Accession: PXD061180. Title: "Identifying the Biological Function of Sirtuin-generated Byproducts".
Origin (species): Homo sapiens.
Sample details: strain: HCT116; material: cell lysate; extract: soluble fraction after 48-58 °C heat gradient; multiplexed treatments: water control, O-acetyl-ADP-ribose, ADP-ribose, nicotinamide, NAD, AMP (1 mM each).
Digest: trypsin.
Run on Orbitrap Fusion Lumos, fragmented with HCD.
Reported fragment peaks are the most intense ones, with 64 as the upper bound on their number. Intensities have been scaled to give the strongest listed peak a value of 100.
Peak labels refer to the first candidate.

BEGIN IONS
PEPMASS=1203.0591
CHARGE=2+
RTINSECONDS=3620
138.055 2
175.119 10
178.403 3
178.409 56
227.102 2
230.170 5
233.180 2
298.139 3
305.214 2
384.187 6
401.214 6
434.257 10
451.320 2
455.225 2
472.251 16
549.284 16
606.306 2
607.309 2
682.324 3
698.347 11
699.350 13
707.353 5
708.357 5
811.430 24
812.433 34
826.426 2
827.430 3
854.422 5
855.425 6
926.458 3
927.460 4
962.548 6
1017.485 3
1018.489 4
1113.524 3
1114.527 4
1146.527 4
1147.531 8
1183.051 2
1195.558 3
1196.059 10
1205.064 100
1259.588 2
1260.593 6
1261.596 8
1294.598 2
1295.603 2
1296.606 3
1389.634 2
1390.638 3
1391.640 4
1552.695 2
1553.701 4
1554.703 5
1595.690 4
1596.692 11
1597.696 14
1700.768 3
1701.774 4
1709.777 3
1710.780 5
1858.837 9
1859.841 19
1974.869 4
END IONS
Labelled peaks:
m/z 175.119: y1 +R
m/z 401.214: y3 +PE
m/z 472.251: y4 +A
m/z 698.347: y6 +PE
m/z 811.430: y7 +I
m/z 926.458: y8 +D
m/z 1259.588: y11 +FGE
m/z 434.257: b1 +(+304.21)-E
m/z 549.284: b2 +D
m/z 606.306: b3 +G
m/z 707.353: b4 +T
m/z 854.422: b5 +F
m/z 1017.485: b6 +Y
m/z 1146.527: b7 +E
m/z 384.187: y3-NH3
m/z 455.225: y4-NH3
m/z 826.426: a5
m/z 298.139: PEA internal
m/z 305.214: whole tag
Best candidate: (+304.21)-EDGTFYEFGEDIPEAPER - very strong, 99%
PTMs: a TMTpro tag on the N-terminus; Monoisotopic mass: 2404.1031 Da; Protein match: Asparagine--tRNA ligase, cytoplasmic (NARS1, O43776); Location: 408-425; Neutral mass: 2404.104 Da; Order taken from the database: F8-E10, P13-E14, P16-E17